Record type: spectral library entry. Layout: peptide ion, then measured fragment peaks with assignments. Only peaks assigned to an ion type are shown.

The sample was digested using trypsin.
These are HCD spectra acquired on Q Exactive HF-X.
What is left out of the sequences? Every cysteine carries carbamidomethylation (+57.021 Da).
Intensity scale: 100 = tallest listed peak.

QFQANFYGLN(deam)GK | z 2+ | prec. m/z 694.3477
101.073 (int. 28) a1
120.083 (int. 26) Imm-F
129.104 (int. 100) y1-H2O
130.088 (int. 11) y1-NH3
136.078 (int. 16) Imm-Y
147.115 (int. 25) y1
204.137 (int. 53) y2
248.143 (int. 29) a2
258.126 (int. 13) b2-H2O
259.112 (int. 19) b2-NH3
276.136 (int. 21) b2
319.166 (int. 62) y3
387.171 (int. 52) b3-NH3
432.253 (int. 19) y4
489.274 (int. 36) y5
652.338 (int. 20) y6
685.339 (int. 31) precursor-H2O++
685.840 (int. 34) precursor-NH3++
719.326 (int. 16) b6-NH3
799.407 (int. 18) y7
913.459 (int. 20) y8
984.493 (int. 24) y9
Assignment confidence: 99%

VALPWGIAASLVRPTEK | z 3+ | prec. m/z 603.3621
143.120 (int. 40) a2
159.094 (int. 12) Imm-W
171.115 (int. 98) b2
173.131 (int. 15) SL-CO internal
185.168 (int. 34) LV-CO internal
201.125 (int. 12) SL internal
213.163 (int. 15) LV internal
244.111 (int. 9) WG internal
256.148 (int. 34) PW-CO internal
284.144 (int. 43) PW internal
284.199 (int. 15) b3
341.165 (int. 26) PWG internal
454.253 (int. 17) LPWG internal
474.264 (int. 10) y4
508.963 (int. 100) y14+++
536.319 (int. 12) y10++
546.656 (int. 10) y15+++
621.373 (int. 57) y12++
630.369 (int. 9) y5
714.414 (int. 42) y13++
729.434 (int. 13) y6
762.941 (int. 96) y14++
819.481 (int. 10) y15++
929.553 (int. 24) y8
1000.591 (int. 22) y9
1071.631 (int. 39) y10
1241.739 (int. 26) y12
Assignment confidence: 99%

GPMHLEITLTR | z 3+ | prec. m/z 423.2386
110.073 (int. 19) Imm-H
127.089 (int. 22) a2
175.122 (int. 18) y1
258.128 (int. 17) a3
276.170 (int. 42) y2
389.256 (int. 54) y3
490.305 (int. 100) y4
603.392 (int. 20) y5
637.318 (int. 9) a6
665.318 (int. 37) b6
732.431 (int. 9) y6
778.399 (int. 10) b7
845.513 (int. 12) y7
Assignment confidence: 99%

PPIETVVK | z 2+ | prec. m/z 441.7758
129.104 (int. 100) y1-H2O
130.088 (int. 61) y1-NH3
147.115 (int. 96) y1
177.105 (int. 17) b2-H2O
246.185 (int. 20) y2
393.248 (int. 82) y7++
437.245 (int. 15) b4
538.295 (int. 22) b5
575.351 (int. 24) y5
619.358 (int. 16) b6-H2O
637.370 (int. 40) b6
688.437 (int. 22) y6
736.434 (int. 18) b7
785.487 (int. 77) y7
Assignment confidence: 99%